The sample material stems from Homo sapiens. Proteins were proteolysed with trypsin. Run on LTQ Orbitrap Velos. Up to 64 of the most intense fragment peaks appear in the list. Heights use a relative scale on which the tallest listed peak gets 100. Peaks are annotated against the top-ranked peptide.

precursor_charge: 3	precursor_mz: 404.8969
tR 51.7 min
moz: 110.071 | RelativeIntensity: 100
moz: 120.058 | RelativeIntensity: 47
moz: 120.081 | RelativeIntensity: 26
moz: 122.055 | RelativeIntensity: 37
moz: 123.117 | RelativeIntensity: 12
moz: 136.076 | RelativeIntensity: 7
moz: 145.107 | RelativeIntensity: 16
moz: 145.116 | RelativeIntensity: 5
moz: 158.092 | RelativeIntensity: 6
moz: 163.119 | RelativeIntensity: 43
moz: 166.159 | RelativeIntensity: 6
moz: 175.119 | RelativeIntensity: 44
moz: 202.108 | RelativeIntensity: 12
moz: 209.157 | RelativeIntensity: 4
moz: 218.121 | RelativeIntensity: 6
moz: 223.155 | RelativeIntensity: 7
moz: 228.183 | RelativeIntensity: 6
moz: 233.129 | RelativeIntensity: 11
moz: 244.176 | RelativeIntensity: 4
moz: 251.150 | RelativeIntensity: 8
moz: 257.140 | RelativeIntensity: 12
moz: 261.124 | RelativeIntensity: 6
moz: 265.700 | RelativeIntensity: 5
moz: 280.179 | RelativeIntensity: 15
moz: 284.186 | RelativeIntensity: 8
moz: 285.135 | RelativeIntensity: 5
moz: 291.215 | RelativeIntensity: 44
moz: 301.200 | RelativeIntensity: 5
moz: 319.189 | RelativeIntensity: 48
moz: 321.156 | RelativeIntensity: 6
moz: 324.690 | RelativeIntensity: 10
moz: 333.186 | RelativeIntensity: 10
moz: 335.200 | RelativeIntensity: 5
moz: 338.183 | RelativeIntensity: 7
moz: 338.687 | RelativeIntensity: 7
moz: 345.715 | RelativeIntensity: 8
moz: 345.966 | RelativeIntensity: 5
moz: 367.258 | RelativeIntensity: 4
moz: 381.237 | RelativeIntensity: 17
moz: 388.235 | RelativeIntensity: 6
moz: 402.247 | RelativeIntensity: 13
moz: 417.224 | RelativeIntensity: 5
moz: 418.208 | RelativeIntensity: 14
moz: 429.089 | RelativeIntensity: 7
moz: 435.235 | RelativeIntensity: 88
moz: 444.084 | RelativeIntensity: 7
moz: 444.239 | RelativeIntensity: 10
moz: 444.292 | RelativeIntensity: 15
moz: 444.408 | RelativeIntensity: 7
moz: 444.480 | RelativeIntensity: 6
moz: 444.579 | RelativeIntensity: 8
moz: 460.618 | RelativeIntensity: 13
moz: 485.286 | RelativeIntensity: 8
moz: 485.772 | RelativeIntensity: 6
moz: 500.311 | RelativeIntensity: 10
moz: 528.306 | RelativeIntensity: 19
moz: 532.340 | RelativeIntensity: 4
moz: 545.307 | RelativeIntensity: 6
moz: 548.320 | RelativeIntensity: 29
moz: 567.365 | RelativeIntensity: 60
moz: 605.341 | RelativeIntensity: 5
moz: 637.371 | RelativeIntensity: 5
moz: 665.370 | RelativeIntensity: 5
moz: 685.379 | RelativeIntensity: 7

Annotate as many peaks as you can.
- 175.119: y1
- 338.183: y2
- 435.235: y3
- 218.121: y3 2+
- 548.320: y4
- 685.379: y5
- 244.176: b1
- 381.237: b2
- 528.306: b3
- 665.370: b4
- 333.186: b4 2+
- 158.092: y1-NH3
- 321.156: y2-NH3
- 417.224: y3-H2O
- 418.208: y3-NH3
- 500.311: a3
- 637.371: a4
- 223.155: int. HL-CO
- 233.129: int. PY-CO
- 251.150: int. HL
- 257.140: int. HF-CO
- 261.124: int. PY
- 285.135: int. HF
- 110.071: immonium H
- 120.081: immonium F
- 136.076: immonium Y

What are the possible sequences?
[iTRAQ4plex]-VHFHLPYR
Confidence in the match: high
Competing matches: none close

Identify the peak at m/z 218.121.
m/z 218.121: y3 2+, the last 3 residues (PYR), charge 2+.

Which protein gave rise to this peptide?
Zinc finger CCCH-type antiviral protein 1 (ZC3HAV1, Q7Z2W4), residues 530 to 537 (other genes whose proteins hold it: 1).

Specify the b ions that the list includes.
b1, b2, b3 and b4.

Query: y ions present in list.
y1, y2, y3, y4 and y5.